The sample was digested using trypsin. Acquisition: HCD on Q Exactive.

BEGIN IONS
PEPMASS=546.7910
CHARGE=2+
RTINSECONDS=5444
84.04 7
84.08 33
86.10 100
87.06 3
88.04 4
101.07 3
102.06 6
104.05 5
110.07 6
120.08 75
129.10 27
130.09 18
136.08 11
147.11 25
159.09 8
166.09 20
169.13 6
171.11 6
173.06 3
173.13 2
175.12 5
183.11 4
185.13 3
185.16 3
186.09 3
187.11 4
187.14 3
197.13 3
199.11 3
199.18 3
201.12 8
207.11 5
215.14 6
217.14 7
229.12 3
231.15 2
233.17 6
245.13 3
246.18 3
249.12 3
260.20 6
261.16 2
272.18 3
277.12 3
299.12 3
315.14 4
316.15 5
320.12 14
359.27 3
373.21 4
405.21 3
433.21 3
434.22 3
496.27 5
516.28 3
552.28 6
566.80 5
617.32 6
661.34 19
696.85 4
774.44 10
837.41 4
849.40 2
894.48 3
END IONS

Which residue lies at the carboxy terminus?
K = lysine.

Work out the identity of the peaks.
immonium K-NH3 (84.08), immonium L/I (86.10), immonium D (88.04), immonium F (120.08), y1-H2O (129.10), y1-NH3 (130.09), y1 (147.11), a2 (171.11), b2 (199.11), internal-LD-CO (201.12), internal-PF-CO (217.14), internal-LD (229.12), internal-FL-CO (233.17), internal-PF (245.13), y2 (260.20), internal-FL (261.16), y3 (359.27), y8++ (496.27), y7 (894.48)

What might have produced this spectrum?
#1 TPFLDC[+57.0215]VIK (very high, 99%)
Further peaks fit a co-eluting peptide: DGFILNMQR [z=2] - b2 (173.06), y1 (175.12), b3 (320.12), b4 (433.21), y3 (434.22), y5 (661.34)